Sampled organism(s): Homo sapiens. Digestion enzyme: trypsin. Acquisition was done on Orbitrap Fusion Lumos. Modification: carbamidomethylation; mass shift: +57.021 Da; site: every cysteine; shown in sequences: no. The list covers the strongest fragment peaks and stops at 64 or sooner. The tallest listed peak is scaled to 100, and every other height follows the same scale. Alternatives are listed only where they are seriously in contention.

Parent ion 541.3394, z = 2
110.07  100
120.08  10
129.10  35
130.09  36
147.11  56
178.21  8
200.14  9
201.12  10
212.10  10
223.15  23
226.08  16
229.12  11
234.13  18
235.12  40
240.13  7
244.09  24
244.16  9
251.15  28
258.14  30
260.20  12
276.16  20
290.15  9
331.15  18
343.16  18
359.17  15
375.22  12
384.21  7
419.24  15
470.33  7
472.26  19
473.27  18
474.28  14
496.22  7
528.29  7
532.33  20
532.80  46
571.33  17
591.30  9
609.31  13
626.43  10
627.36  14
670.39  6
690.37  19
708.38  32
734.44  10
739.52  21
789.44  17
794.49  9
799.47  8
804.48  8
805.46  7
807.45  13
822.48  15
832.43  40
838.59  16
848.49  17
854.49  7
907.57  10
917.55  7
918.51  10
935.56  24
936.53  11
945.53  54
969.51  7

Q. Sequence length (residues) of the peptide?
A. 9 residues long.

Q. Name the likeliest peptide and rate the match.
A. ENVIRPILK (99%)

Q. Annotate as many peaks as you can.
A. y1+ (147.11) | y2+ (260.20) | y4+ (470.33) | y5+ (626.43) | y6+ (739.52) | y7+ (838.59) | b2+ (244.09) | b3+ (343.16) | b7+ (822.48) | b8+ (935.56) | y1-H2O+ (129.10) | y1-NH3+ (130.09) | b2-H2O+ (226.08) | b7-H2O+ (804.48) | b7-NH3+ (805.46) | b8-H2O+ (917.55) | a7+ (794.49) | a8+ (907.57) | prec-H2O++ (532.33)
Probable co-eluting peptide: HPNFLVVEK (2+), giving b2+ (235.12) | y2+ (276.16) | y3+ (375.22) | b5+ (609.31) | b6+ (708.38) | y6+ (734.44) | b7+ (807.45) | y7+ (848.49) | y8+ (945.53)